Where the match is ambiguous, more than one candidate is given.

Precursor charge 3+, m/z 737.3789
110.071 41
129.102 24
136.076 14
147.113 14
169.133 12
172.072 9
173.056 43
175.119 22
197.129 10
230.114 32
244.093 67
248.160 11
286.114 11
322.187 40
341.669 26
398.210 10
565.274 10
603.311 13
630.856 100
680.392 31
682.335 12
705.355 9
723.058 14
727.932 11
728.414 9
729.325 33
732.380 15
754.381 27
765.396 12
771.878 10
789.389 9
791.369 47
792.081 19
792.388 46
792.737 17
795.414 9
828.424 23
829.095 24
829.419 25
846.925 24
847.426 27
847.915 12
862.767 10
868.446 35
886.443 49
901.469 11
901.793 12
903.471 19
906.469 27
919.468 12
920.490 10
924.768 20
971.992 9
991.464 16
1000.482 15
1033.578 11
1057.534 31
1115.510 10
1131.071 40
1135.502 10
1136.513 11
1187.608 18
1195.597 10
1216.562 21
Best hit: NGNLGVLDYARYQNVVADTK [probable, 90%]
PTMs: none
Precursor mass error: +1.0 ppm
Share of listed intensity explained: 12%
Bond coverage: 7 of 19
Protein: Flotillin-like protein FloA (floA, B2UQ16)
Residues whose order the peaks leave open: N1-G2, G5-V6, D8-D18
Annotated peaks:
110.071 41 n/a
129.102 24 y1-H2O
136.076 14 imm(Y)
147.113 14 y1
169.133 12 n/a
172.072 9 b2
173.056 43 n/a
175.119 22 n/a
197.129 10 n/a
230.114 32 n/a
244.093 67 n/a
248.160 11 y2
286.114 11 b3
322.187 40 n/a
341.669 26 n/a
398.210 10 n/a
565.274 10 n/a
603.311 13 n/a
630.856 100 n/a
680.392 31 n/a
682.335 12 n/a
705.355 9 y12-H2O 2+
723.058 14 n/a
727.932 11 n/a
728.414 9 n/a
729.325 33 n/a
732.380 15 n/a
754.381 27 n/a
765.396 12 n/a
771.878 10 y13 2+
789.389 9 n/a
791.369 47 n/a
792.081 19 n/a
792.388 46 n/a
792.737 17 n/a
795.414 9 n/a
828.424 23 y14 2+
829.095 24 n/a
829.419 25 n/a
846.925 24 n/a
847.426 27 n/a
847.915 12 n/a
862.767 10 n/a
868.446 35 n/a
886.443 49 n/a
901.469 11 n/a
901.793 12 n/a
903.471 19 n/a
906.469 27 y16 2+
919.468 12 n/a
920.490 10 n/a
924.768 20 n/a
971.992 9 n/a
991.464 16 n/a
1000.482 15 b10-NH3
1033.578 11 n/a
1057.534 31 n/a
1115.510 10 n/a
1131.071 40 n/a
1135.502 10 n/a
1136.513 11 n/a
1187.608 18 n/a
1195.597 10 n/a
1216.562 21 n/a
Further peaks fit a co-eluting peptide: IPVYAHNIPDDQIYRPSAWGLHGTADPEGADFR [z=5] - 175.119: y1 | 322.187: y2 | 565.274: y5 | 791.369: y7 | 795.414: b7 | 1135.502: y11

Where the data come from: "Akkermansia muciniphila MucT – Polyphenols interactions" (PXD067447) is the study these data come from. Sample species: Akkermansia muciniphila ATCC BAA-835. Sample details: strain: MucT (ATCC BAA-835); material: cells; medium: basal medium; treatment: vehicle control; time: 21 h. Protease used: trypsin. Precursors were fragmented using HCD; instrument: Orbitrap Exploris 480.